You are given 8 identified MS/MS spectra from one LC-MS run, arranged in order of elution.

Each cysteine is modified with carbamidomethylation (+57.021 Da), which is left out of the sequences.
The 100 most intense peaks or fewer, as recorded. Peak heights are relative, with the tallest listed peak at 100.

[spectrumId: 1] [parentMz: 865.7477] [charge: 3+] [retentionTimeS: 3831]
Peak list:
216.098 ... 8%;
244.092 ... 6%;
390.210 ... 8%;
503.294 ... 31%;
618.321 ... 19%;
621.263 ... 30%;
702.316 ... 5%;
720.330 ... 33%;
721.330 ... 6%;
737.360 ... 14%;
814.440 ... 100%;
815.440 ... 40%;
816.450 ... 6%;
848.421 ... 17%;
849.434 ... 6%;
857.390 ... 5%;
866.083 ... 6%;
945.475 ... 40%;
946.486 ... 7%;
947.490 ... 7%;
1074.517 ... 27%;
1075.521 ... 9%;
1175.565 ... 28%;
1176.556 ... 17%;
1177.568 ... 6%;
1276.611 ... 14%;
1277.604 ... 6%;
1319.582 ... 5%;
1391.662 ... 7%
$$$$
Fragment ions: internal NT 216.098, internal EN 244.092, y3 390.210, y4 503.294, y5 618.321, b5 621.263, b6-18 702.316, b6 720.330, b6 13C 721.330, y7 814.440, y7 13C 815.440, y7 13C2 816.450, b7 848.421, y8 945.475, y8 13C 946.486, y8 13C2 947.490, y9 1074.517, y9 13C 1075.521, y10 1175.565, y11 1276.611, y11 13C 1277.604
Ranking:
1) SFRDDVKVEENTTEMPVDITNR | 99%
Neutral mass: 2594.221 Da

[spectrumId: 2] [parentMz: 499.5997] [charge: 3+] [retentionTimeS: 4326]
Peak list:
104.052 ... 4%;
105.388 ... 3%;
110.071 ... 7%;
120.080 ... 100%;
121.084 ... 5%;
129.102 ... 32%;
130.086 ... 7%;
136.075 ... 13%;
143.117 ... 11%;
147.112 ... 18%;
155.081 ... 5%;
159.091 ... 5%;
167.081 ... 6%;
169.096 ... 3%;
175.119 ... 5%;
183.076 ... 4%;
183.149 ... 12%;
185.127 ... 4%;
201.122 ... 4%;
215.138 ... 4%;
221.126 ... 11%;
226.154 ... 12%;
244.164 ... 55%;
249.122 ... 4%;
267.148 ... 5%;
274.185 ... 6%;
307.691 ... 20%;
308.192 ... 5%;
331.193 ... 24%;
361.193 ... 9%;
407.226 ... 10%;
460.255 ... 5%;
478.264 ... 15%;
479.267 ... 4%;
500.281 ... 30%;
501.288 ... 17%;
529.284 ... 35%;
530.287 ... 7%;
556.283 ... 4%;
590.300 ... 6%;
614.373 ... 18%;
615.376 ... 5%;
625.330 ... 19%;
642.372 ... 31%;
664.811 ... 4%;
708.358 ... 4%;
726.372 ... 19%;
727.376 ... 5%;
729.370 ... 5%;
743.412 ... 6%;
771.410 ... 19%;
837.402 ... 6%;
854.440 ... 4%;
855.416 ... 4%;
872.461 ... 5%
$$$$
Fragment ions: F immonium 120.080, F immonium 13C 121.084, y1-18 129.102, y1-17 130.086, y1 147.112, internal PA 169.096, internal AL 185.127, internal TF-28 221.126, y2-18 226.154, y2 244.164, internal TF 249.122, y3 331.193, b3 361.193, y4-18 460.255, y4 478.264, y4 13C 479.267, a5 501.288, b5 529.284, b5 13C 530.287, a6 614.373, a6 13C 615.376, y5 625.330, b6 642.372, y6-18 708.358, y6 726.372, y6 13C 727.376, a7 743.412, b7 771.410, y7-18 837.402, b8-18 854.440, y7 855.416, b8 872.461
Ranking:
1) FGRPALETFFSPK | 99%
Neutral mass: 1495.777 Da

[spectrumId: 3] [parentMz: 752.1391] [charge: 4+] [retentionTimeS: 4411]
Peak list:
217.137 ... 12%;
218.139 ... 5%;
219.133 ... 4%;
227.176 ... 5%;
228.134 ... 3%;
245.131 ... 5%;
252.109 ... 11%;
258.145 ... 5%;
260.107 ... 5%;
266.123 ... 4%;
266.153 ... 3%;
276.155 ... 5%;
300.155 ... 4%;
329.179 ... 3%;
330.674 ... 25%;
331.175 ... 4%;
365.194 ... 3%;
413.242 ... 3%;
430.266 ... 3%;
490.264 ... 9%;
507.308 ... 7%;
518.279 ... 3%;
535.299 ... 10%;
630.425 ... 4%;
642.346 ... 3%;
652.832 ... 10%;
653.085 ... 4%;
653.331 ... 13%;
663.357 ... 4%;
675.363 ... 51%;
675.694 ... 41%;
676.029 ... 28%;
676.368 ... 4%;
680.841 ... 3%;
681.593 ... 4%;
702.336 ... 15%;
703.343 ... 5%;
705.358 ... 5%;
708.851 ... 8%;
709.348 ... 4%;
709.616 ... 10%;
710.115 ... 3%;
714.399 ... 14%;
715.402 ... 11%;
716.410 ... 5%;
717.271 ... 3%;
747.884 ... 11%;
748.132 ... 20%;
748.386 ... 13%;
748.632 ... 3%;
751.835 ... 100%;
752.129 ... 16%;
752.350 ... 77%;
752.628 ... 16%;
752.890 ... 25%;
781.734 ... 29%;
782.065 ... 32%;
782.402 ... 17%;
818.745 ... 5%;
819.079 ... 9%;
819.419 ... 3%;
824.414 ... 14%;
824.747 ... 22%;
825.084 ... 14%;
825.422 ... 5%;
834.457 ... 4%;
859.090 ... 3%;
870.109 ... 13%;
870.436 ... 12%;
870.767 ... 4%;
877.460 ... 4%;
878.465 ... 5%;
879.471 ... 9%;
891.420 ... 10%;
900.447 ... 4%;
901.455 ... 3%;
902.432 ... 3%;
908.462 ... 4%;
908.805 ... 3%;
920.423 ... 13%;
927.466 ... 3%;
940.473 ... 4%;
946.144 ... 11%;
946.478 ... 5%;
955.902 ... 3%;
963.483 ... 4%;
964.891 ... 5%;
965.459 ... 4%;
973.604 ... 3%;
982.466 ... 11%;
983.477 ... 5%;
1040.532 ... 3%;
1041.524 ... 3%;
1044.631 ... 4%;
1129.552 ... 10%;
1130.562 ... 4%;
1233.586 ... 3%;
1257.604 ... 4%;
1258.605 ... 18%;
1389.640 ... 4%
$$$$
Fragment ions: y4^2+ 266.153, y5^2+ 330.674, y5^2+ 13C 331.175, internal LNH 365.194, a5 507.308, b5-17 518.279, b5 535.299, b6 663.357, y18^3+ 675.363, y18^3+ 13C 675.694, y18^3+ 13C2 676.029, y18^3+ 13C3 676.368, y12^2+ 708.851, y12^2+ 13C 709.348, y25^4+ 709.616, precursor-17^4+ 747.884, precursor-17^4+ 13C 748.132, precursor-17^4+ 13C2 748.386, precursor-17^4+ 13C3 748.632, y21^3+ 781.734, y21^3+ 13C 782.065, y21^3+ 13C2 782.402, y22^3+ 824.414, y22^3+ 13C 824.747, y22^3+ 13C2 825.084, y22^3+ 13C3 825.422, y23^3+ 870.109, b9-17 965.459, b9 982.466, b9 13C 983.477
Ranking:
1) AVLNHQGFDAGPLRLPLVACTDEEARR | 90%
Neutral mass: 3004.527 Da

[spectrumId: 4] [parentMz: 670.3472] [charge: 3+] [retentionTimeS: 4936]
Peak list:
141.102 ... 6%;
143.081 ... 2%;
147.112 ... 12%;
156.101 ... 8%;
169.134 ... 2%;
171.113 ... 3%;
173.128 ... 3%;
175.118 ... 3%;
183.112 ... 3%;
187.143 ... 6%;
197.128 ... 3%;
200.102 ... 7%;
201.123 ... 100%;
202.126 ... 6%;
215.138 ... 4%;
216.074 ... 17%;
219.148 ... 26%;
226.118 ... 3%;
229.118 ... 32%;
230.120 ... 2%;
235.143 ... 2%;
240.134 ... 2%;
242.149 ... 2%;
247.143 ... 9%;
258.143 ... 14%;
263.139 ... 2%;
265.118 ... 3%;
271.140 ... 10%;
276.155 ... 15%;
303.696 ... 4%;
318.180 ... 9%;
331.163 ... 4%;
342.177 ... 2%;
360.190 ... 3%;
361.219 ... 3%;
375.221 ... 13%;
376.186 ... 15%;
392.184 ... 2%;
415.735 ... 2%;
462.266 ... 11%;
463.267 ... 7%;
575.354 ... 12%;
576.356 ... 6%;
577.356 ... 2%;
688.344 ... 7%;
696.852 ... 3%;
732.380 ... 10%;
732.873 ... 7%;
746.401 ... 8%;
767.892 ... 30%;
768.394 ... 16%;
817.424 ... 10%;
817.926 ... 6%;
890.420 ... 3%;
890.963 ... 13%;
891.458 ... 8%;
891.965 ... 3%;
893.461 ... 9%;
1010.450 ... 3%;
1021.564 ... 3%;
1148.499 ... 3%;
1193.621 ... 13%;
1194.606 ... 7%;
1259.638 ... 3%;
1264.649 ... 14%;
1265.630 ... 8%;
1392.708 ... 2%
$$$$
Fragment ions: internal AA 143.081, y1 147.112, internal VA 171.113, internal AQ 200.102, a2 201.123, a2 13C 202.126, internal FV-28 219.148, b2 229.118, b2 13C 230.120, internal VAA 242.149, internal FV 247.143, y2-18 258.143, internal AAQ 271.140, y2 276.155, internal FVA 318.180, internal AAQA 342.177, y3 375.221, b3 376.186, y13-17^2+ 688.344, y13^2+ 696.852, y14^2+ 732.380, y7 746.401, y15^2+ 767.892, y15^2+ 13C 768.394, y16^2+ 817.424, y16^2+ 13C 817.926, y17^2+ 890.963, y17^2+ 13C 891.458, y17^2+ 13C2 891.965, y8 893.461, y9 1021.564, y11 1193.621, y12 1264.649, y13 1392.708
Ranking:
1) DIFVAAQAGDKFANSVVEK | 99%
Neutral mass: 2008.020 Da

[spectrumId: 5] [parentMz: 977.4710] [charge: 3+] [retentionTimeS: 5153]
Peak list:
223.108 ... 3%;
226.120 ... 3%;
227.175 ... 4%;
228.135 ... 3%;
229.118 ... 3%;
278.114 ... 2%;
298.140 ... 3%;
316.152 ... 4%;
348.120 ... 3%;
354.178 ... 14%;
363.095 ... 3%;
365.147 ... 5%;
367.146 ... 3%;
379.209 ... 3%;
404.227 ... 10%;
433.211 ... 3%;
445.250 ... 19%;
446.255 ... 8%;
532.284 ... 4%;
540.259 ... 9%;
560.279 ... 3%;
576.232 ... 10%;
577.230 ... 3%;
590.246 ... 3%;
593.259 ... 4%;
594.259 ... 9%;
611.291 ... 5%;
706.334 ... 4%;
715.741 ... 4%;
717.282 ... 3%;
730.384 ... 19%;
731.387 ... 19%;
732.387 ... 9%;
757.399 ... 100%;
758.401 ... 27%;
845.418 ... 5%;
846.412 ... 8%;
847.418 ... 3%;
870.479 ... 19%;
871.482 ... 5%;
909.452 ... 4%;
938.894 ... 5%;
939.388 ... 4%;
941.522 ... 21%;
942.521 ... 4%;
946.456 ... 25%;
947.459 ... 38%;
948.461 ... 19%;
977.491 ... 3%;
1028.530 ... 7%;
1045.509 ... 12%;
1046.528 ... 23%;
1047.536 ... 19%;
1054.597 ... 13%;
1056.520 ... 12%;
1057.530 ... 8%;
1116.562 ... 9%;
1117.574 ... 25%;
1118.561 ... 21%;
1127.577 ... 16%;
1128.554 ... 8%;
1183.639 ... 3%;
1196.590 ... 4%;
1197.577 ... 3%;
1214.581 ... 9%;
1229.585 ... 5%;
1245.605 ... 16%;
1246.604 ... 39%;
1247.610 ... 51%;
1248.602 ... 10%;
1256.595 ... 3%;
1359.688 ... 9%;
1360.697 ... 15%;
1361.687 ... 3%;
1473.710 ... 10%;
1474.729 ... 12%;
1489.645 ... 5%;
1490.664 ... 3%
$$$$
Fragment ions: b2 227.175, internal PQQ 354.178, internal SCD 363.095, y3 404.227, y4 532.284, internal PQQWA 611.291, y6 757.399, y6 13C 758.401, y7 870.479, y7 13C 871.482, b8 909.452, b17^2+ 938.894, b17^2+ 13C 939.388, y8 941.522, y8 13C 942.521, a9 1028.530, y9 1054.597, b9 1056.520, b9 13C 1057.530, y10 1183.639, b11-18 1196.590, b11-17 1197.577, b11 1214.581, b13 1489.645
Ranking:
1) LLLSHQCGFASCDSGNELAIPQQWAK | 99%
Neutral mass: 2929.391 Da
Apparently also in the isolation window: LDSYNIEAVTDGIDAQAR (2+, m/z 975.97): b2 229.118, y4 445.250, y5 560.279, b6 706.334, y7 730.384, y9 946.456, y11 1116.562, y12 1245.605

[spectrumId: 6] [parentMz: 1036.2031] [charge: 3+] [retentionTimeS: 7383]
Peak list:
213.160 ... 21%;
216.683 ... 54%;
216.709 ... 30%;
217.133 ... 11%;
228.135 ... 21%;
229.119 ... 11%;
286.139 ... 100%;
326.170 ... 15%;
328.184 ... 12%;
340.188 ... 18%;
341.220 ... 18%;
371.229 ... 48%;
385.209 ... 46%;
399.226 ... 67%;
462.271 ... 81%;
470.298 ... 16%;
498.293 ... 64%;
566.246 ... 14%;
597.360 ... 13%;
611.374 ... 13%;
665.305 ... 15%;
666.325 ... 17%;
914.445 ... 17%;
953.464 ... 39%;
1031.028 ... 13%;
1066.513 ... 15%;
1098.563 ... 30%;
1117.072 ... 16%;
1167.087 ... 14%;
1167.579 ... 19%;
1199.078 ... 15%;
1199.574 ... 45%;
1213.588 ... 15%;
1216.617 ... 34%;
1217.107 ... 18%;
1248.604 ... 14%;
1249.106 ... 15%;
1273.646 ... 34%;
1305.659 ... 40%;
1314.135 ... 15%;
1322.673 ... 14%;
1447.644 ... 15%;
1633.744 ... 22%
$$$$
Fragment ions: internal GLG 228.135, b3 286.139, internal DIV 328.184, a4 371.229, b4 399.226, y4 462.271, a5 470.298, b5 498.293, b6 611.374, y6 666.325, y22-64^2+ 1167.087, y22-64^2+ 13C 1167.579, y22^2+ 1199.078, y23-64^2+ 1216.617, y23^2+ 1248.604, y23^2+ 13C 1249.106
Ranking:
1) GLDIVIVTTANTDEESRELLTGLGM[Oxidation]PFAK | 90%
Neutral mass: 3105.587 Da

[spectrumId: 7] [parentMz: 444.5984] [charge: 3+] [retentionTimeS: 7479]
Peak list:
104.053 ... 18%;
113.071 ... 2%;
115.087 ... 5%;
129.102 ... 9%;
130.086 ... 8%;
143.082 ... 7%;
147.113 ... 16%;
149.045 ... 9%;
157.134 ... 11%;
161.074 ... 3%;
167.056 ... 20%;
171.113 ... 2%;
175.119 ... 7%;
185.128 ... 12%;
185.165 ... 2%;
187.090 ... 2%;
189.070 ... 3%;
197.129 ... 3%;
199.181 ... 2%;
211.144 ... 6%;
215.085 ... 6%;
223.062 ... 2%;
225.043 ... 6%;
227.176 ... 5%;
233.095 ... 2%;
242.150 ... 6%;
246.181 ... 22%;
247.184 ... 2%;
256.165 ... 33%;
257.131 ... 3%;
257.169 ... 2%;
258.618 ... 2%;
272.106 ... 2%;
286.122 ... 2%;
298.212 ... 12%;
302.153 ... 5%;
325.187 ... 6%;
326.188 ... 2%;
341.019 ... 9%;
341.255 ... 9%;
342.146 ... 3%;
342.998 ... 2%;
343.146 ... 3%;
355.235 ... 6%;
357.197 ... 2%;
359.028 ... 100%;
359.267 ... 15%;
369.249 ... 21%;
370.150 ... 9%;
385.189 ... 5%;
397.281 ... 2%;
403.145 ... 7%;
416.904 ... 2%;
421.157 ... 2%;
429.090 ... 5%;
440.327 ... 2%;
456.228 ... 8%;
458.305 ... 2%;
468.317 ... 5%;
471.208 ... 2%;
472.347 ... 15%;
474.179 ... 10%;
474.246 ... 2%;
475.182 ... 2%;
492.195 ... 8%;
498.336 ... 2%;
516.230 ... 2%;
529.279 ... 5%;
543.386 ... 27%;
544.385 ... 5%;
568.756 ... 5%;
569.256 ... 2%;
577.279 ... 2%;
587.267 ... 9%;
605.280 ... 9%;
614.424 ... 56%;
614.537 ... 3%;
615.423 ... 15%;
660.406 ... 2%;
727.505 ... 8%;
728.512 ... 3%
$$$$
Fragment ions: M immonium 104.053, y1-18 129.102, y1-17 130.086, y1 147.113, b2 171.113, y2 246.181, y2 13C 247.184, internal AIA 256.165, internal AIA 13C 257.169, internal ALL 298.212, b3 302.153, y3-18 341.255, y3 359.267, internal IAAL 369.249, internal ALLV 397.281, internal GMMT 421.157, y4 472.347, b5-18 516.230, y5 543.386, y5 13C 544.385, a6 577.279, b6-18 587.267, b6 605.280, y6 614.424, y6 13C 615.423, y7 727.505, y7 13C 728.512
Ranking:
1) IGMMTAIAALLVK | 99%
Neutral mass: 1330.773 Da

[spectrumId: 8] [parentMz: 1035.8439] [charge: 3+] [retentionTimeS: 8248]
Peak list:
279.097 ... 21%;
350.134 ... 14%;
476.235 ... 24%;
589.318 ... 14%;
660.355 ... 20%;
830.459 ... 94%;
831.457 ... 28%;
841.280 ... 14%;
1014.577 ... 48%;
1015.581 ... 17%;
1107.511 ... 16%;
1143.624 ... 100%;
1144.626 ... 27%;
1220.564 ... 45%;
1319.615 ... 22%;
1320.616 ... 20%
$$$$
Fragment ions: b2 279.097, b3 350.134, y4 476.235, y5 589.318, y6 660.355, y8 830.459, y8 13C 831.457, y10 1014.577, y10 13C 1015.581, y11 1143.624, y11 13C 1144.626, b10 1220.564
Ranking:
1) YDAYGWHTILVEDGNNIEAIGLAIEEAK with an M+1 precursor | 90%
Neutral mass: 3104.510 Da (M+1 peak)

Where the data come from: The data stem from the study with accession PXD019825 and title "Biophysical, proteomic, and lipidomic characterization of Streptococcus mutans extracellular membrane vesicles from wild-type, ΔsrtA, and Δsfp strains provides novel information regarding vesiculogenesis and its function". This one is from Streptococcus mutans serotype C. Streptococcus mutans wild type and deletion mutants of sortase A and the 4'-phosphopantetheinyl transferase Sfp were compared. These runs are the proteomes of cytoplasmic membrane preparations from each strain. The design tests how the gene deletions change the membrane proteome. Recorded for this sample: material: cytoplasmic membrane; medium: Terleckyj defined medium; genotype: srtA deletion. Proteolysis: trypsin. The measurements were made on Q Exactive HF.